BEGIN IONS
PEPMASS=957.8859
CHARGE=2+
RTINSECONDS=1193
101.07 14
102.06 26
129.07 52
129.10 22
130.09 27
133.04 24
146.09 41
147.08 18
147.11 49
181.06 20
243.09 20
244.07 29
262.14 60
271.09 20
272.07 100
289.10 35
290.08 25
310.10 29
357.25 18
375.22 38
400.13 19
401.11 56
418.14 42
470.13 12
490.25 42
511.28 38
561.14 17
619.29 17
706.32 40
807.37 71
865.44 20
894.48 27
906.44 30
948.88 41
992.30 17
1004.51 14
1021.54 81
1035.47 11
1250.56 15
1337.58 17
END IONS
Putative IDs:
#1 QC(cam)EC(cam)STNEVTSEDLDK [0.99]
Matched intensity: 68%; Bond coverage: 13 of 15; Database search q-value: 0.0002; Measured neutral mass: 1913.757 Da
Fragment ions:
b2-NH3 272.07
y7 807.37
y2 262.14
b3-NH3 401.11
y1 147.11
b3 418.14
y4 490.25
parent-H2O++ 948.88
y6 706.32
y3 375.22
b2 289.10
y8 906.44
y1-NH3 130.09
imm(E) 102.06
internal-C(cam)E 290.08
imm(C(cam)) 133.04
y1-H2O 129.10
b2-H2O 271.09
b3-H2O 400.13
b8-NH3 992.30
y12 1337.58
b4-NH3 561.14
y5 619.29
y11 1250.56
a1 101.07
y9 1035.47

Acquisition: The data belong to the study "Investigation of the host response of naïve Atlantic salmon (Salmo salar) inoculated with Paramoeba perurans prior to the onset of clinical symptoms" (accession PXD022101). The sample analysed here came from Salmo salar. Proteolysis: trypsin. Spectra from Q Exactive, fragmentation method HCD.